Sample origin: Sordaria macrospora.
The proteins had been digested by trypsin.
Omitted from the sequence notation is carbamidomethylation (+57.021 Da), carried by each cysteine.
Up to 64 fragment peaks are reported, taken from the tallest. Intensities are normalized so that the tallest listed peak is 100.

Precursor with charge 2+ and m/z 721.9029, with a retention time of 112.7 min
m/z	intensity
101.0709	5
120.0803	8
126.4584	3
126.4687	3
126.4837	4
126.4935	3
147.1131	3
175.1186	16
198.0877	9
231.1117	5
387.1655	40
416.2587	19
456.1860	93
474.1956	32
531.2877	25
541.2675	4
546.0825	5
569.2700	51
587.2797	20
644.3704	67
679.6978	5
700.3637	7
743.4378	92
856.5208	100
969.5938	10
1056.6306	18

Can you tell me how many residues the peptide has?
12 residues in total.

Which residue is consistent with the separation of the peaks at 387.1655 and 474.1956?
Observed 87.0301, residue mass 87.0320, matched to serine (S).

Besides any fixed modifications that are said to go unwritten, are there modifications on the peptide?
Yes, the peptide is modified: cyclisation to pyroglutamate on the N-terminus.

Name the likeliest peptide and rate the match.
1) [Gln->pyro-Glu]-QFQSLLVLDQLR 0.99

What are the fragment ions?
856.5208 -> y7 | 456.1860 -> b4-H2O | 743.4378 -> y6 | 644.3704 -> y5 | 569.2700 -> b5-H2O | 387.1655 -> b3 | 474.1956 -> b4 | 531.2877 -> y4 | 587.2797 -> b5 | 416.2587 -> y3 | 1056.6306 -> y9 | 175.1186 -> y1 | 969.5938 -> y8 | 120.0803 -> F immonium | 700.3637 -> b6 | 101.0709 -> Q immonium | 231.1117 -> a2

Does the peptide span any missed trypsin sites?
The peptide contains none.

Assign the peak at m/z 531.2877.
m/z 531.2877 is assigned as y4, that is, the last 4 residues (DQLR), charge 1+.